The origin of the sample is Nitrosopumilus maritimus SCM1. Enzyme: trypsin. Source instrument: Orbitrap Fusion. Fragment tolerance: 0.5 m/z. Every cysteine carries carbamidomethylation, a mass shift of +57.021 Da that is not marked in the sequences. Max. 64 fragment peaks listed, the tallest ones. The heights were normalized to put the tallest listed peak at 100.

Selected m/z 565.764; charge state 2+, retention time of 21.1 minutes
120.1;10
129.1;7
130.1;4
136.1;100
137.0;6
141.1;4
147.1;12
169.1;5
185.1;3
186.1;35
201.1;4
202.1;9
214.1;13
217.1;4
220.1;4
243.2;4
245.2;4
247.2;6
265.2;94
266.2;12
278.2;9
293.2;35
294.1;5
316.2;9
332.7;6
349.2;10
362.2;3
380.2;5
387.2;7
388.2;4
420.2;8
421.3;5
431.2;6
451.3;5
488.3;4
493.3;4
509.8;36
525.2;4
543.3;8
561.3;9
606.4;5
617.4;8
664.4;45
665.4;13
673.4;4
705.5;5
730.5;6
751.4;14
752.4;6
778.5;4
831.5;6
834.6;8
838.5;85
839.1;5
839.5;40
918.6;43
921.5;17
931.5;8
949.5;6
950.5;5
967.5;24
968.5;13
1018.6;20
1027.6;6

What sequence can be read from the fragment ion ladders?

Converting the precursor at m/z 565.764 (2+) to neutral mass gives 1129.513 Da.

y series from the C-terminal end, starting value H2O + H+ (19.018):
y1 147.1: +128.1 = K/Q
y2 278.2: +131.1 = M
y3 349.2: +71.0 = A
y4 420.2: +71.0 = A
y6 664.4: +244.2 = a gap that fits D + E, or F + P, or L/I + M, or M(+15.99) + P (order open)
y7 751.4: +87.0 = S
y8 838.5: +87.1 = S
y9 967.5: +129.0 = E
Spacing between the final y ion and MH+: 163.0 = Y

b fragments, read from the N-terminus, starting with one proton (1.007):
b2 293.2: +292.2 = a gap that fits E + Y (order open)
b3 380.2: +87.0 = S

From these steps alone: YESS[244.2 Da]AAM(K/Q).

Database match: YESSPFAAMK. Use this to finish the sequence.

244.2: PF, 244.121 by calculation
The whole peptide comes to 1129.511 Da, against 1129.513 measured.

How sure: 99%
Interpreted peaks:
mz,ion
120.1,F immonium
129.1,y1-H2O
147.1,y1
265.2,a2
278.2,y2
293.2,b2
332.7,y6²⁺
349.2,y3
362.2,b3-H2O
380.2,b3
420.2,y4
664.4,y6
665.4,y6 iso1
751.4,y7
752.4,y7 iso1
838.5,y8
949.5,y9-H2O
967.5,y9
968.5,y9 iso1